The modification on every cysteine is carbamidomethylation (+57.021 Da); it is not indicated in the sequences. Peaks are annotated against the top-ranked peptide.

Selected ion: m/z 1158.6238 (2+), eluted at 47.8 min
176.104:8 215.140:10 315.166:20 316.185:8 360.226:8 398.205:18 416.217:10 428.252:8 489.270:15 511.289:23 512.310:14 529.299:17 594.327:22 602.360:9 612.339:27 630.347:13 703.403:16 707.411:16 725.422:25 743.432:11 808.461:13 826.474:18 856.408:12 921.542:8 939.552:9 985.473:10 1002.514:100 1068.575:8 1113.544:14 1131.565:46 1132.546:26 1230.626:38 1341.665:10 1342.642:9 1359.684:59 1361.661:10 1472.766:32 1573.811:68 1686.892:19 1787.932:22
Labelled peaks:
360.23: y3
489.27: y4
602.36: y5
703.40: y6
1002.51: y9
1131.57: y10
1230.63: y11
1359.68: y12
1472.77: y13
1573.81: y14
1686.89: y15
1787.93: y16
215.14: b2
316.19: b3
529.30: b5
630.35: b6
743.43: b7
985.47: y9-NH3
1113.54: y10-H2O
1341.67: y12-H2O
1342.64: y12-NH3
511.29: b5-H2O
612.34: b6-H2O
725.42: b7-H2O
826.47: b8-H2O
939.55: b9-H2O
315.17: internal TGK[Formyl]
416.22: internal TGK[Formyl]T
428.25: internal LTGK[Formyl]
Best hit: TLTGK[Formyl]TITLEVEPSDTIENVK
Probability correct: 90%
Other candidates: none found
Modifications: formylation on K5
Precursor error: +9.6 ppm
Bonds covered: 14 of 20
Observed mass: 2315.233 Da
Order not shown by the fragments: T1-L2, G4-K5, P13-D15, N19-K21

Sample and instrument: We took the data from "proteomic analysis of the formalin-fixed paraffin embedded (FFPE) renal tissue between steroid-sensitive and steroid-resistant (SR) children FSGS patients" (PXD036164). The sample was sourced from Homo sapiens. Sample conditions: material: kidney biopsy, formalin-fixed paraffin-embedded; clinical group: focal segmental glomerulosclerosis (children). The protease here was trypsin. Acquisition: HCD on Q Exactive HF.